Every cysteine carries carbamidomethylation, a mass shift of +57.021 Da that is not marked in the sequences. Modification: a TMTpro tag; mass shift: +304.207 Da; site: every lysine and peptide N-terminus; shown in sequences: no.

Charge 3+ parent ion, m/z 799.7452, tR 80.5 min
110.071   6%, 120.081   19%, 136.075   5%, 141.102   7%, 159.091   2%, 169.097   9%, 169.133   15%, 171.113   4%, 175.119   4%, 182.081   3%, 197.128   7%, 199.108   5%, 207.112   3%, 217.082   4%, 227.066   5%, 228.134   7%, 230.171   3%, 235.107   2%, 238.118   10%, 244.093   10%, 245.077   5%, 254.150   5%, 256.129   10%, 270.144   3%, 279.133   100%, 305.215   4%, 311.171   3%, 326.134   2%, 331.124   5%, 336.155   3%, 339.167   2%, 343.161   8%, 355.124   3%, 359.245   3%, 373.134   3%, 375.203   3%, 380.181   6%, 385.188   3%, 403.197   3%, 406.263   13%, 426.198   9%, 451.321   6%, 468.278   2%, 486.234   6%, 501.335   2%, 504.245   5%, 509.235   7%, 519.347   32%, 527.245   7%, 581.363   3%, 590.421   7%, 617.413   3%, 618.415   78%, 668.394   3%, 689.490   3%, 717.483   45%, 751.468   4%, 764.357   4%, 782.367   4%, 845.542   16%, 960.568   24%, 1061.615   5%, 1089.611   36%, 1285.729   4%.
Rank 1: TLVVQDEPVGGDTPASFTPY (confident)
Molecular formula: C102[13C]7H166N22[15N]2O36
Intensity explained: 91%
Bonds covered: 13 of 19
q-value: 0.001
From protein: Lysine-specific demethylase 3B (KDM3B, Q7LBC6)
Protein's organism: Homo sapiens
Residues whose order the peaks leave open: P8-V9, G10-T13, P14-S16
Identified fragments: y1 = 182.081, y2 = 279.133, y3 = 380.181, y4 = 527.245, y7 = 782.367, b1 = 406.263, b2 = 519.347, b3 = 618.415, b4 = 717.483, b5 = 845.542, b6 = 960.568, b7 = 1089.611, b9 = 1285.729, y4-H2O = 509.235, y7-H2O = 764.357, b2-H2O = 501.335, a3 = 590.421, a4 = 689.490, a7 = 1061.615, int. PA-CO = 141.102, int. PA = 169.097, int. PV-CO = 169.133, int. TP-CO = 171.113, int. PV = 197.128, int. TP = 199.108, int. SF-CO = 207.112, int. DT = 217.082, int. DE-H2O = 227.066, int. VQ = 228.134, int. SF = 235.107, int. PAS-H2O = 238.118, int. QD = 244.093, int. DE = 245.077, int. PVG = 254.150, int. PAS = 256.129, int. TPA = 270.144, int. PVGG = 311.171, int. GGDT = 331.124, int. SFT = 336.155, int. VQD = 343.161, int. QDE-H2O = 355.124, int. QDE = 373.134, int. PASF = 403.197, int. PVGGD = 426.198, int. PASFT = 504.245, immonium F = 120.081, immonium Y = 136.075, intact tag = 305.215

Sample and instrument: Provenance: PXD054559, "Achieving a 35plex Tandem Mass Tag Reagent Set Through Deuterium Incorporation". The sample was prepared from Homo sapiens. Sample details: material: cells. The sample was digested using trypsin. The technique used to fragment the peptides was HCD.